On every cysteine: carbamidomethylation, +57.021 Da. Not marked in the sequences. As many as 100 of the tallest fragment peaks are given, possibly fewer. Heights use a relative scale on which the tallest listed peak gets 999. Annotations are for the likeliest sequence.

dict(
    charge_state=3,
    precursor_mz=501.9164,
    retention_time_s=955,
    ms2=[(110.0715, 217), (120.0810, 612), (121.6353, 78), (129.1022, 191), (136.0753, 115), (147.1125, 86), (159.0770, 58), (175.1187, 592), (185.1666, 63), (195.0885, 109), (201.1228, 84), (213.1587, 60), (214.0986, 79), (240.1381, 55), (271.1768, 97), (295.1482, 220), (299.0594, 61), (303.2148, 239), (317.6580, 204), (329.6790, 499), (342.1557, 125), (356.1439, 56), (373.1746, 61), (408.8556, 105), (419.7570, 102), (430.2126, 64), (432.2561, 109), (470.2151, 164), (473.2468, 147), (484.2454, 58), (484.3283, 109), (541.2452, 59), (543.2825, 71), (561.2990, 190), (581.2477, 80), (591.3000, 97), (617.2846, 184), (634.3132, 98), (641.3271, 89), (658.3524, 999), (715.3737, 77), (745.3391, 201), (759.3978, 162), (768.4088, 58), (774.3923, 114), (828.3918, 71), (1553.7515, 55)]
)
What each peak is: 110.0715 Imm-H, 120.0810 Imm-F, 175.1187 y1, 195.0885 internal GH, 303.2148 y2, 329.6790 y5++, 342.1557 b3, 356.1439 internal PEE, 373.1746 b7++, 432.2561 y3, 470.2151 b5, 543.2825 y4-H2O, 561.2990 y4, 617.2846 b6, 641.3271 y5-NH3, 658.3524 y5, 745.3391 b7, 759.3978 y6
Best match: FGHGAFQTPEEKR
Chance of being right: 99%
Alternatives: nothing close
Precursor mass error: +0.5 ppm
Backbone bonds with an ion: 9 of 12
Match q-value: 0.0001
Species: Aspergillus brasiliensis
Observed mass: 1502.727 Da
Residues whose order the peaks leave open: F1-H3, G4-A5

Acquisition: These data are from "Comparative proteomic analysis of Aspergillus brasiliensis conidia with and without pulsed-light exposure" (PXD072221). Organism of origin: Aspergillus brasiliensis CBS 101740. Conditions of this sample: strain: CBS 101740; material: conidia; treatment: pulsed light; dose: 1.24 J/cm2. The protein sample was treated with trypsin for digestion. Instrument = Q Exactive HF.